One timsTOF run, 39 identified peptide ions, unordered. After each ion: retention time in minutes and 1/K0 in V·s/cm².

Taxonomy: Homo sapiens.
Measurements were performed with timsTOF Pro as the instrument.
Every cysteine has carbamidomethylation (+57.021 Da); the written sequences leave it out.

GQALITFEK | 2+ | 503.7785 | 46.7 min | 0.840
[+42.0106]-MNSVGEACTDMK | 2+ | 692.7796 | 48.6 min | 1.009
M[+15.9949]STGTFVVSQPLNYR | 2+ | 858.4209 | 57.4 min | 1.077
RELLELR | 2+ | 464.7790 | 34.6 min | 0.838
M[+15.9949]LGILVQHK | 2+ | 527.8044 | 33.6 min | 0.875
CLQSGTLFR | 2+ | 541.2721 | 43.2 min | 0.872
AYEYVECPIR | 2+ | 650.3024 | 45.0 min | 0.944
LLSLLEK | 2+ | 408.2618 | 53.2 min | 0.771
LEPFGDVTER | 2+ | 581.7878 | 48.9 min | 0.889
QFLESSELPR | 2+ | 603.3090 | 49.7 min | 0.950
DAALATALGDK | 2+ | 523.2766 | 43.9 min | 0.871
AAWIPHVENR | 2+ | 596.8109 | 38.9 min | 0.934
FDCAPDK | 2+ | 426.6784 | 18.2 min | 0.778
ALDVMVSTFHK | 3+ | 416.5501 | 49.5 min | 0.780
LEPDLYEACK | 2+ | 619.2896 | 43.1 min | 0.912
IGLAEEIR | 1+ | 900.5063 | 42.3 min | 1.224
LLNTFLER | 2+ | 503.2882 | 55.7 min | 0.848
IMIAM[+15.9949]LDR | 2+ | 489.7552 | 47.3 min | 0.840
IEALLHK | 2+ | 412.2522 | 28.1 min | 0.783
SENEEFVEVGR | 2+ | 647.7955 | 40.0 min | 0.910
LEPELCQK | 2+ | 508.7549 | 29.9 min | 0.816
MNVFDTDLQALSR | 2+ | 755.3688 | 75.3 min | 1.015
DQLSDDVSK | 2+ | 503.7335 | 25.6 min | 0.826
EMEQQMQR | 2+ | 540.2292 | 17.0 min | 0.858
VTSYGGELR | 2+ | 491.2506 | 27.2 min | 0.829
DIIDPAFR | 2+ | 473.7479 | 55.9 min | 0.816
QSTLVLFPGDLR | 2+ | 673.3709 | 74.4 min | 0.957
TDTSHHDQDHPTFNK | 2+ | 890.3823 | 13.1 min | 1.061
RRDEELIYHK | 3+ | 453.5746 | 16.2 min | 0.763
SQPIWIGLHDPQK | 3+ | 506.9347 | 51.3 min | 0.806
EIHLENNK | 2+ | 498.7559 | 12.2 min | 0.830
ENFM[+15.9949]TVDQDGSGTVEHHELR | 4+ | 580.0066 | 36.7 min | 0.862
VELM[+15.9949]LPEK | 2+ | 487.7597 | 45.7 min | 0.823
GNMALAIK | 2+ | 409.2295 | 36.1 min | 0.766
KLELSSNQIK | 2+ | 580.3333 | 28.9 min | 0.911
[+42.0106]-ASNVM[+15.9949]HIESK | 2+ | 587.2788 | 23.7 min | 0.902
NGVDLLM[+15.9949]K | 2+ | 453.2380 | 38.2 min | 0.800
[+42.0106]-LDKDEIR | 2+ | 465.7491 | 21.5 min | 0.829
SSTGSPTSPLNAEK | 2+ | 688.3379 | 28.4 min | 0.942